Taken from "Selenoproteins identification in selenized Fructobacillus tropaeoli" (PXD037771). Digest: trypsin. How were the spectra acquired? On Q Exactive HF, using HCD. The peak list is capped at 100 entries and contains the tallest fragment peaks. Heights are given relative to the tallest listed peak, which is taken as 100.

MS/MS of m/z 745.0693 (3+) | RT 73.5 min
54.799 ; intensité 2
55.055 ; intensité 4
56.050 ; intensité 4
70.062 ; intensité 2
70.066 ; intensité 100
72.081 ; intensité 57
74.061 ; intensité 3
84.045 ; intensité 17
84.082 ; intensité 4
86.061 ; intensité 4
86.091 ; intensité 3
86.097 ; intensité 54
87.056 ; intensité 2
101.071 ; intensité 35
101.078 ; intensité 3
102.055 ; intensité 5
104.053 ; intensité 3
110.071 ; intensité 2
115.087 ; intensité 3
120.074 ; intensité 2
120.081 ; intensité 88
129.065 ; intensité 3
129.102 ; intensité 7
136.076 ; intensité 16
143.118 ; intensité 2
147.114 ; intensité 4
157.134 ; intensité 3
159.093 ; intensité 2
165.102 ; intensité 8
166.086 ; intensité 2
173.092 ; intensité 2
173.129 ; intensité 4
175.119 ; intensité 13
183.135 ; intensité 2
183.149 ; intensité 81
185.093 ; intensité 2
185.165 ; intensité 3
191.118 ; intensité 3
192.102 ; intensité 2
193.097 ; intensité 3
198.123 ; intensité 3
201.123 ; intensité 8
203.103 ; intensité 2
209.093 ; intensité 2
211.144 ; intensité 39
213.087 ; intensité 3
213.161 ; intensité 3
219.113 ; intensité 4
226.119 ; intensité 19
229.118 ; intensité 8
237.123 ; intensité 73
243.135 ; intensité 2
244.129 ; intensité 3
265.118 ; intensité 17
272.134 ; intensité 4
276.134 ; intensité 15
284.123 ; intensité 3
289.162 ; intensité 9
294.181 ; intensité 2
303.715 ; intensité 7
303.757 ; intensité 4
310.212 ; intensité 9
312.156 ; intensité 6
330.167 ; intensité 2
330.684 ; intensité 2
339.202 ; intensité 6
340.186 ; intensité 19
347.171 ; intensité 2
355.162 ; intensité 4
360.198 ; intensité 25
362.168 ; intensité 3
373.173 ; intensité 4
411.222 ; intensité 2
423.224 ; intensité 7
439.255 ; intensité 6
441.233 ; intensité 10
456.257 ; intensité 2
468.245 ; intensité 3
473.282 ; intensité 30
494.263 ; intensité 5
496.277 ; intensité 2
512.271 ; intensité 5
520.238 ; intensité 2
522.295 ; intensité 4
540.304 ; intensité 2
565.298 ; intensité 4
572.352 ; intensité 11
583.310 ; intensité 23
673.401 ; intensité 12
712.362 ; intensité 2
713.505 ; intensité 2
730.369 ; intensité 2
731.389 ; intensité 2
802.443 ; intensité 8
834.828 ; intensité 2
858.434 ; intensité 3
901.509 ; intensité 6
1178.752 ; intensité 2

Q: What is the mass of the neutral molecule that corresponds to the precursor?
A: Using (m/z − 1.00728) × 3, the mass is 2232.186 Da.

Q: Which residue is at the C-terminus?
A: R = arginine.

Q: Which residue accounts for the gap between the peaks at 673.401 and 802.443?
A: The residue mass of glutamate (E) is 129.043, which matches the gap of 129.042.

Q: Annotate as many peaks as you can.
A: immonium P 70.066 | immonium F 120.081 | int. PI-CO 183.149 | a2 237.123 | immonium V 72.081 | immonium L/I 86.097 | int. PI 211.144 | immonium Q 101.071 | y4 473.282 | y3 360.198 | int. PIETAA 583.310 | int. PIE 340.186 | int. QP 226.119 | immonium E-H2O 84.045 | b2 265.118 | immonium Y 136.076 | int. FQ 276.134 | y1 175.119 | y6 673.401 | y5 572.352 | int. PIET 441.233 | int. PIV 310.212 | y2 289.162 | int. TV 201.123 | y7 802.443 | int. VE 229.118 | int. QPI 339.202 | y8 901.509 | int. PIVE 439.255 | int. VET-H2O 312.156 | int. PIETA 512.271 | immonium E 102.055 | int. AF 219.113 | int. TV-CO 173.129 | y2-NH3 272.134 | int. ETAA 373.173 | a1 74.061 | int. QP-CO 198.123 | int. AF-CO 191.118 | int. IV-CO 185.165 | int. IV 213.161 | int. TAA 244.129 | b3 362.168 | y4-NH3 456.257 | int. VET 330.167 | int. PIVET 540.304 | int. IE 243.135 | int. AFQ 347.171 | immonium N 87.056 | int. TA 173.092

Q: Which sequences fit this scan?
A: TYPIETAAFQPIVETVLANR
Probability: 99%